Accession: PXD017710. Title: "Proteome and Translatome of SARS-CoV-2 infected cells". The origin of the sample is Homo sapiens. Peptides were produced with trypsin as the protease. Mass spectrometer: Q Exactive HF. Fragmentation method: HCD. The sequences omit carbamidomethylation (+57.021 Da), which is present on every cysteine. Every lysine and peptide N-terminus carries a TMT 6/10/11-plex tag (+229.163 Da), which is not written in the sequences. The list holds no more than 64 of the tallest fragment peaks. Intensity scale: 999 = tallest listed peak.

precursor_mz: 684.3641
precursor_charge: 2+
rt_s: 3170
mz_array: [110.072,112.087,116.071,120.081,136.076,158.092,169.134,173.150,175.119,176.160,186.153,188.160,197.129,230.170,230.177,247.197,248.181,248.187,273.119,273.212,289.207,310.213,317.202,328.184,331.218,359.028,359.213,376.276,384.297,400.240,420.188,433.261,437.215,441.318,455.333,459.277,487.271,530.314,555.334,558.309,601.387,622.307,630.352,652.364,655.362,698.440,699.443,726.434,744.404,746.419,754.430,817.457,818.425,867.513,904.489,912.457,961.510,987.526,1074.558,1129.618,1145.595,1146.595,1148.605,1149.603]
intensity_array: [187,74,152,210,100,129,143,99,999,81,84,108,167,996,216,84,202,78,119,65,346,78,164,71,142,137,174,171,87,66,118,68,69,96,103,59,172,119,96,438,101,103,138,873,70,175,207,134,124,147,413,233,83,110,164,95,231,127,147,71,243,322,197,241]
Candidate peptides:
1) SM[Oxidation]SAPVIFDR	secure, 99%
PTMs: oxidation on M2
Theoretical neutral mass: 1366.7118 Da
Protein: Sorting nexin-2 (SNX2, O60749)
Measured neutral mass: 1366.714 Da
Residues the ladder does not order: P5-V6, F8-D9
Matched peaks:
m/z 112.087: R-NH3 immonium
m/z 120.081: F immonium
m/z 158.092: y1-NH3
m/z 175.119: y1
m/z 230.170: whole tag
m/z 273.119: y2-NH3
m/z 289.207: a1
m/z 310.213: internal PVI
m/z 317.202: b1
m/z 400.240: b2-CH4SO
m/z 420.188: y3-NH3
m/z 437.215: y3
m/z 487.271: b3-CH4SO
m/z 558.309: b4-CH4SO
m/z 622.307: b4
m/z 652.364: precursor-CH4SO++
m/z 655.362: b5-CH4SO
m/z 746.419: y6
m/z 754.430: b6-CH4SO
m/z 817.457: y7
m/z 818.425: b6
m/z 867.513: b7-CH4SO
m/z 904.489: y8
m/z 987.526: y9-CH4SO